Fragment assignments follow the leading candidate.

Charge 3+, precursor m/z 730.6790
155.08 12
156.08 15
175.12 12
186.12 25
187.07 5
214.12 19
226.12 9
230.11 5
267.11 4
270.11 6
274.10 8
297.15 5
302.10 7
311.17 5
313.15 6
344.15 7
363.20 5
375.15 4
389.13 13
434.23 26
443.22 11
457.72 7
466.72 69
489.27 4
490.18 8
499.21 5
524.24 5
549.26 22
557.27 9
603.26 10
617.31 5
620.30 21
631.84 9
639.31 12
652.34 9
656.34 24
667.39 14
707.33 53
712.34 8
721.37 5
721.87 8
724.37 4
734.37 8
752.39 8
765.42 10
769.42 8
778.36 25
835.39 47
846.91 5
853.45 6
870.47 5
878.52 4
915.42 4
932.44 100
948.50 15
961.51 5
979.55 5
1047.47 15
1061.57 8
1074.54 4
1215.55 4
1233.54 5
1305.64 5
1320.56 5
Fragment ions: {"y1+ +R": 175.12, "y3+ +ST": 363.20, "y4+ +A": 434.23, "y5+ +D": 549.26, "y6+ +A": 620.30, "y7+ +S": 707.33, "y8+ +A": 778.36, "y9+ +G": 835.39, "y10+ +P": 932.44, "y10++": 466.72, "y11+ +N(+0.98)": 1047.47, "y11++": 524.24, "y13+ +GE": 1233.54, "y14+ +S": 1320.56, "b2+ +NV": 214.12, "b4+ +TQ": 443.22, "b5+ +N": 557.27, "b6+ +V": 656.34, "b7+ +L": 769.42, "b8+ +T": 870.47, "y10-NH3+": 915.42, "y10-H2O++": 457.72, "b3-H2O+": 297.15, "b6-NH3+": 639.31, "b7-NH3+": 752.39, "a2+": 186.12, "int. PG": 155.08, "int. GE": 187.07, "int. PGA": 226.12, "int. TQ": 230.11, "int. N(+0.98)PG": 270.11, "int. SGE": 274.10, "int. GEN(+0.98)": 302.10, "int. PGAS": 313.15, "int. TQN": 344.15, "int. TSGE": 375.15, "int. SGEN(+0.98)": 389.13, "int. PGASAD": 499.21}
Possible identities:
  NVTQNVLTSGEN(+0.98)PGASADASTR, probability 0.99
PTMs: deamidation on N12
Elemental formula: C87H144N28O38
Monoisotopic mass: 2189.0196 Da
Mass error: -2.0 ppm
Share of listed intensity explained: 77%
Backbone bonds with an ion: 17 of 21
Neutral mass: 2189.015 Da

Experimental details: The sample analysed here came from Maribacter sp. MAR_2009_72. Conditions of this sample: strain: MAR_2009_72 (DSM 29384); material: cells; medium: HaHa_100V with 0.3 g/L casamino acids; treatment: galactose; dose: 2 g/L; time: harvest at OD600 0.25. The protease used was trypsin. The spectra come from Q Exactive HF, and fragmentation was by HCD.